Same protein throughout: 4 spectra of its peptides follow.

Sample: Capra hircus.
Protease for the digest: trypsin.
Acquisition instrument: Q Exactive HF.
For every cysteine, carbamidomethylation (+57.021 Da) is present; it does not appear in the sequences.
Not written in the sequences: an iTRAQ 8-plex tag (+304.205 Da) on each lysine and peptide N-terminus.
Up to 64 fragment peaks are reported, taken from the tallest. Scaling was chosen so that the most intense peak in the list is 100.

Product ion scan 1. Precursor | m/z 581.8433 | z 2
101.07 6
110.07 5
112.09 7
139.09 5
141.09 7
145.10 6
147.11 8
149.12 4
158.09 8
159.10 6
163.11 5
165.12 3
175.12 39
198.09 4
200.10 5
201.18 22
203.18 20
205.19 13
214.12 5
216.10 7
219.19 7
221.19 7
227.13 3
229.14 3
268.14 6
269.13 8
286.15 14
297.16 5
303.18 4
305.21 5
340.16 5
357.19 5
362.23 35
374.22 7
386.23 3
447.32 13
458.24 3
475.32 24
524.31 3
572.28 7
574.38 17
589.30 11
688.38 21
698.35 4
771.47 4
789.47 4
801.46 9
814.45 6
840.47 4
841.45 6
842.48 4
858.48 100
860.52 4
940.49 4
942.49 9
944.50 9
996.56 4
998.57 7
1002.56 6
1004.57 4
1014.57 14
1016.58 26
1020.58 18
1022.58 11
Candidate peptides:
- GIVNTAQR (99%)
Annotation: 175.12 = y1, 362.23 = b1, 475.32 = b2, 688.38 = y6, 574.38 = b3, 286.15 = y2-17, 447.32 = a2, 589.30 = y5, 801.46 = y7, 158.09 = y1-17, 374.22 = y3, 112.09 = imm(R-17), 572.28 = y5-17, 101.07 = imm(Q), 305.21 = tag ion, 357.19 = y3-17, 771.47 = b5-18, 789.47 = b5, 303.18 = y2, 860.52 = b6, 458.24 = y4-17

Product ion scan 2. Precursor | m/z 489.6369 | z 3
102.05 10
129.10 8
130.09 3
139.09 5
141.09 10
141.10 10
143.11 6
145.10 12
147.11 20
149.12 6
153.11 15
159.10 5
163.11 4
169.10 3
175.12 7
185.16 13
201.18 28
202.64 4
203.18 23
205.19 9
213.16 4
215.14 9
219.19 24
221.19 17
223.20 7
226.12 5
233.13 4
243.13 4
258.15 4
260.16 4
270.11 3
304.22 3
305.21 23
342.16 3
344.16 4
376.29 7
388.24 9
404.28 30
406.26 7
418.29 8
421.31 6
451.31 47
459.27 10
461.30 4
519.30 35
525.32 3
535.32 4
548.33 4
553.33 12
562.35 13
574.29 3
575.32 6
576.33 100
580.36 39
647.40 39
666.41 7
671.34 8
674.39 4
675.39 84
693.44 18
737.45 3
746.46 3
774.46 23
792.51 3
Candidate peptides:
- VDGVVLEK (99%)
Annotation: 576.33 = b3, 675.39 = b4, 451.31 = y1, 580.36 = y2, 647.40 = a4, 519.30 = b2, 404.28 = b1, 774.46 = b5, 305.21 = tag ion, 693.44 = y3, 185.16 = int VL-28, 562.35 = y2-18, 102.05 = imm(E), 388.24 = y4-17^2, 376.29 = a1, 243.13 = int LE, 213.16 = int VL, 548.33 = a3, 746.46 = a5, 792.51 = y4

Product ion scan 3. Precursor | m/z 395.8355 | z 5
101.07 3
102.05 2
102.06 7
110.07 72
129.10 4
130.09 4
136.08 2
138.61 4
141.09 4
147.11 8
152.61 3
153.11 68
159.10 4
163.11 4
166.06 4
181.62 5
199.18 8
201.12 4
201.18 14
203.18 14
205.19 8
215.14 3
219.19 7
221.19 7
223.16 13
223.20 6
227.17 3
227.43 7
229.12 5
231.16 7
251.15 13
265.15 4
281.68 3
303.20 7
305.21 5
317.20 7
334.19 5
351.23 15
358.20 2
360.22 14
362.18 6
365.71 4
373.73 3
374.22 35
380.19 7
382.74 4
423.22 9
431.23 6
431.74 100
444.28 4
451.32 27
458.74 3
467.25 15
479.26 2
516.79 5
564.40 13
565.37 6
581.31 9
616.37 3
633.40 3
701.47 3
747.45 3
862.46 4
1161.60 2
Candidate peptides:
- RTANDAVELHIK (99%)
Annotation: 431.74 = b5^2, 110.07 = imm(H), 374.22 = b4^2, 451.32 = y1, 467.25 = b6^2, 351.23 = y3^2, 251.15 = int LH, 223.16 = int LH-28, 564.40 = y2, 423.22 = b5-17^2, 581.31 = b8^2, 380.19 = int ELH, 317.20 = b3^2, 102.06 = imm(E), 231.16 = b1^2, 362.18 = int ELH-18, 516.79 = b7^2, 305.21 = tag ion, 229.12 = int VE, 862.46 = b5, 365.71 = b4-17^2, 201.12 = int VE-28, 701.47 = y3, 281.68 = b2^2, 616.37 = b3-17, 633.40 = b3, 458.74 = b6-17^2, 1161.60 = b8

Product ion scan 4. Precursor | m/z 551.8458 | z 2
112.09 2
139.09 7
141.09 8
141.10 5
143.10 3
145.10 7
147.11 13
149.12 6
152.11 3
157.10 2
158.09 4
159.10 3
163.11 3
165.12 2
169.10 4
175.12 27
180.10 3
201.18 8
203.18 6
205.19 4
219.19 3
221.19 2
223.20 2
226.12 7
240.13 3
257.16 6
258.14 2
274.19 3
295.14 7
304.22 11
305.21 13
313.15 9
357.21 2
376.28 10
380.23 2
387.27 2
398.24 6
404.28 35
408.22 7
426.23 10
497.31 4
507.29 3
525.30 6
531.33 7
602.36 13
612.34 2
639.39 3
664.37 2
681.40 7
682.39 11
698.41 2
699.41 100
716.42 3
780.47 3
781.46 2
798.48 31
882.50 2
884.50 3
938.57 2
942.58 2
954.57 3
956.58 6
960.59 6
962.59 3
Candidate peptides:
- VPAGSLVR (99%)
Annotation: 699.41 = y7, 404.28 = b1, 175.12 = y1, 602.36 = y6, 682.39 = y7-17, 376.28 = a1, 426.23 = int PAGSL, 313.15 = int PAGS, 226.12 = int PAG, 681.40 = y7-18, 531.33 = y5, 525.30 = int PAGSLV, 257.16 = y2-17, 141.10 = int PA-28, 158.09 = y1-17, 169.10 = int PA, 716.42 = b5, 274.19 = y2, 240.13 = int GSL-18, 258.14 = int GSL, 698.41 = b5-18, 112.09 = imm(R-17), 357.21 = int GSLV, 387.27 = y3

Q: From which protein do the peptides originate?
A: Prostaglandin F2 receptor negative regulator (PTGFRN, A0A452F2E7).

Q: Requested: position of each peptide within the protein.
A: VPAGSLVR (26-33), RTANDAVELHIK (96-107), VDGVVLEK (625-632), GIVNTAQR (753-760).

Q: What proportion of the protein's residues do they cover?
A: Coverage = 36/879 residues = 4%.